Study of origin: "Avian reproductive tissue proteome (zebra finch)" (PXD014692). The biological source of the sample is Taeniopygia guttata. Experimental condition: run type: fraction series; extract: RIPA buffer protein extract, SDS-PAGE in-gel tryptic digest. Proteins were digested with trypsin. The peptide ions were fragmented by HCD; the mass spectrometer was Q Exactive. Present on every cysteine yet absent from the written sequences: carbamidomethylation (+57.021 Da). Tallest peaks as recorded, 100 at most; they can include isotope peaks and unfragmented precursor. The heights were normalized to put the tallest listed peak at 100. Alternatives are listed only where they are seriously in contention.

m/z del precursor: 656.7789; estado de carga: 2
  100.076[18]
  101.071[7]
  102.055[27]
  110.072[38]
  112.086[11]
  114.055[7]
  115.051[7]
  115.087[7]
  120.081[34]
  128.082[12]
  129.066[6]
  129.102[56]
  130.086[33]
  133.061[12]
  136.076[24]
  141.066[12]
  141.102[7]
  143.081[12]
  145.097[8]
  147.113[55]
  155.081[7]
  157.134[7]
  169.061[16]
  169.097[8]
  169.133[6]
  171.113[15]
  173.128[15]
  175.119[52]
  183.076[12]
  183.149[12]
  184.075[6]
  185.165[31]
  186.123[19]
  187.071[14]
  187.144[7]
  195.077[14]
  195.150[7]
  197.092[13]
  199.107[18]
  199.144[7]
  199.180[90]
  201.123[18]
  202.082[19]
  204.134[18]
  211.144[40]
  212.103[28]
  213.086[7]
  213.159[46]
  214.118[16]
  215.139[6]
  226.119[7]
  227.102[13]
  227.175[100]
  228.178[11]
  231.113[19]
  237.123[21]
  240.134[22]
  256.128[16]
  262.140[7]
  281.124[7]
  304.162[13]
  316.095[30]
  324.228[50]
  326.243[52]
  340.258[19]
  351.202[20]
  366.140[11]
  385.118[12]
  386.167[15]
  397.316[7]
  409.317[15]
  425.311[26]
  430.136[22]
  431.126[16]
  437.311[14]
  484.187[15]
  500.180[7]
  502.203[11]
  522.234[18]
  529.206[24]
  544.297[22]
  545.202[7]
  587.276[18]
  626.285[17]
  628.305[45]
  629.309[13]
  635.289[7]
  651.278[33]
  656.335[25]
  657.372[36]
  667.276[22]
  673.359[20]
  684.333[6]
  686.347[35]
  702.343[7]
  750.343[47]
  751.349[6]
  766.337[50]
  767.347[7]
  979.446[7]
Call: EGM[Oxidation]NVVEAM[Dioxidation]ER
Match confidence: 85%
Modifications: oxidation on M3 and dioxidation on M9; Chemical formula: C50H85N15O22S2; Mass error: -0.2 ppm; Explained intensity: 15%; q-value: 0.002; Measured neutral mass: 1311.543 Da
Peaks accounted for:
m/z 102.055: a1
m/z 112.086: immonium R-NH3
m/z 169.061: b2-H2O
m/z 175.119: y1
m/z 187.071: b2
m/z 304.162: y2
m/z 316.095: b3-H2O
m/z 430.136: b4-H2O
m/z 431.126: b4-NH3
m/z 529.206: b5-H2O
m/z 667.276: y5
m/z 766.337: y6
m/z 767.347: y6 iso1
m/z 979.446: y8